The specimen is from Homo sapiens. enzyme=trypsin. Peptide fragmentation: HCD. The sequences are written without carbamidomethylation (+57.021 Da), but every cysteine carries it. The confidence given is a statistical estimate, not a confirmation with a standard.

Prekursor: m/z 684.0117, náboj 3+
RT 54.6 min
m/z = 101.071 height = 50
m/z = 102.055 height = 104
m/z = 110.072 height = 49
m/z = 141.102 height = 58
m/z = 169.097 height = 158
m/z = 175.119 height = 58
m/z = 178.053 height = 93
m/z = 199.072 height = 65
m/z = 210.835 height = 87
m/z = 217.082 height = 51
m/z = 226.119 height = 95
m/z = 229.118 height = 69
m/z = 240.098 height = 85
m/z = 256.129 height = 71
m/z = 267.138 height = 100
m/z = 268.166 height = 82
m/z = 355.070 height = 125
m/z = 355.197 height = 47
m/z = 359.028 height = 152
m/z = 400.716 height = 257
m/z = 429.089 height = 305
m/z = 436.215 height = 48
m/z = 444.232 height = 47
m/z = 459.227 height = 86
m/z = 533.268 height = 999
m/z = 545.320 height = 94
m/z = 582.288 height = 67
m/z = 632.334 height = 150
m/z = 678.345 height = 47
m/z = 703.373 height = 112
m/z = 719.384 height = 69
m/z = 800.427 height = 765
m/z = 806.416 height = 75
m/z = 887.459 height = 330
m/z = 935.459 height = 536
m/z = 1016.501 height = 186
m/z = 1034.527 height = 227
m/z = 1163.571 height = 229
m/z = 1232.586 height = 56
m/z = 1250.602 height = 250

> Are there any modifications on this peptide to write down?
No modification to report.

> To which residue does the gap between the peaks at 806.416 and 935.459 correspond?
The observed gap, 129.043, agrees with the residue mass of glutamate (E), 129.043.

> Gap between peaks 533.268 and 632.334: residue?
Observed 99.066, residue mass 99.068, matched to valine (V).

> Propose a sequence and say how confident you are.
RFLQSSSEVESPAVPSSSR (high)

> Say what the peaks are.
101.071: Q immonium
102.055: E immonium
141.102: PA-CO internal
169.097: PA internal
175.119: y1
199.072: SE-H2O internal
217.082: SE internal
229.118: EV internal
256.129: SPA internal
267.138: y5++
268.166: PAV internal
355.197: SPAV internal
400.716: y8++
436.215: y4
444.232: y9++
459.227: b8-H2O++
533.268: y5
545.320: b4
582.288: b10++
632.334: y6
703.373: y7
719.384: b6
800.427: y8
806.416: b7
887.459: y9
935.459: b8
1016.501: y10
1034.527: b9
1163.571: b10
1232.586: b11-H2O
1250.602: b11

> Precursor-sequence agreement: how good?
Against the calculated m/z of 684.0115, the error is +0.3 ppm.